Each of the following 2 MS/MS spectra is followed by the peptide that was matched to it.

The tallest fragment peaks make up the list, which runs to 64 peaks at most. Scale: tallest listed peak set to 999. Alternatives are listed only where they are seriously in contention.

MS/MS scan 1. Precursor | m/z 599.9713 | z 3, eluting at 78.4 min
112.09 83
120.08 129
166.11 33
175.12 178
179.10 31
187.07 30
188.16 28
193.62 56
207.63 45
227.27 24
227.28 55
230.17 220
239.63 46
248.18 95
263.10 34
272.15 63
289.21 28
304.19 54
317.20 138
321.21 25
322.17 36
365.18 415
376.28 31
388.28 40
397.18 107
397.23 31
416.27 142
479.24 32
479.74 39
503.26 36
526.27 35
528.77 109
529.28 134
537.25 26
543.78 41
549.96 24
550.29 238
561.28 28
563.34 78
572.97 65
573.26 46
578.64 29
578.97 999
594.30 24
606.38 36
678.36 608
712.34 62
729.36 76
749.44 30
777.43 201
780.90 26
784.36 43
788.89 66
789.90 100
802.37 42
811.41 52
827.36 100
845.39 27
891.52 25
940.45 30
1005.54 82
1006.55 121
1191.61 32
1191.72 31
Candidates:
#1 [TMT6plex]-SVFDVLDGEEM[Oxidation]RR - confident
Mods: a TMT 6/10/11-plex tag on the N-terminus and oxidation on M11; Calculated mass: 1796.8930 Da; Bond coverage: 10 of 12; Source protein: Cap-specific mRNA (nucleoside-2'-O-)-methyltransferase 1 (CMTR1, Q8N1G2); Location: 204-216; Organism: Homo sapiens; Observed mass: 1796.892 Da
What each peak is: 175.12 (y1) | 166.11 (y2 2+) | 239.63 (y3 2+) | 397.18 (y6 2+) | 317.20 (b1) | 416.27 (b2) | 563.34 (b3) | 678.36 (b4) | 777.43 (b5) | 1005.54 (b7) | 1191.61 (b9) | 207.63 (y3-CH4SO 2+) | 729.36 (y6-CH4SO) | 365.18 (y6-CH4SO 2+) | 289.21 (a1) | 388.28 (a2) | 749.44 (a5) | 578.64 (precursor-CH4SO 3+) | 112.09 (Imm-R-NH3) | 120.08 (Imm-F) | 230.17 (whole tag)

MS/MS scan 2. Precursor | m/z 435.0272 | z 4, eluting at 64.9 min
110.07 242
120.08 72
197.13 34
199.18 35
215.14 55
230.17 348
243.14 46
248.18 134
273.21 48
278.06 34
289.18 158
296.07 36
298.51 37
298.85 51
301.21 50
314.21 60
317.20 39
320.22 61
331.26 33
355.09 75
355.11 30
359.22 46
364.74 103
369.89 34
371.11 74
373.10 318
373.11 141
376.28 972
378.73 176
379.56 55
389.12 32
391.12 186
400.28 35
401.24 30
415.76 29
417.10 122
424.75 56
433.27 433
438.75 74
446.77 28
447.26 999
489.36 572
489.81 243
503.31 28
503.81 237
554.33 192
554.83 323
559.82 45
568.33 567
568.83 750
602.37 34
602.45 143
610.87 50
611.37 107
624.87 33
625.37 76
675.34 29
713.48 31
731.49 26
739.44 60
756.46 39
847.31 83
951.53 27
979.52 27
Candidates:
#1 [TMT6plex]-AVAREHLELLK[TMT6plex] - confident
Mods: a TMT 6/10/11-plex tag on the N-terminus and a TMT 6/10/11-plex tag on K11; Calculated mass: 1736.0714 Da; Bond coverage: 9 of 10; Source protein: Aprataxin (APTX, Q7Z2E3); Location: 229-239; Organism: Homo sapiens; Observed mass: 1736.080 Da
What each peak is: 376.28 (y1) | 489.36 (y2) | 602.45 (y3) | 731.49 (y4) | 301.21 (b1) | 400.28 (b2) | 314.21 (b4 2+) | 756.46 (b5) | 378.73 (b5 2+) | 447.26 (b6 2+) | 298.51 (b6 3+) | 503.81 (b7 2+) | 568.33 (b8 2+) | 624.87 (b9 2+) | 713.48 (y4-H2O) | 739.44 (b5-NH3) | 438.75 (b6-NH3 2+) | 559.82 (b8-NH3 2+) | 273.21 (a1) | 215.14 (internal LE-CO) | 243.14 (internal LE) | 110.07 (Imm-H) | 230.17 (whole tag) | 568.83 (b8 2+ 13C)

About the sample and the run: The sample derives from Homo sapiens. Sample details: strain: SK-MEL-28; material: melanoma cells. Proteolysis: trypsin. The fragmentation method was HCD, and the measurements were made on Orbitrap Exploris 480.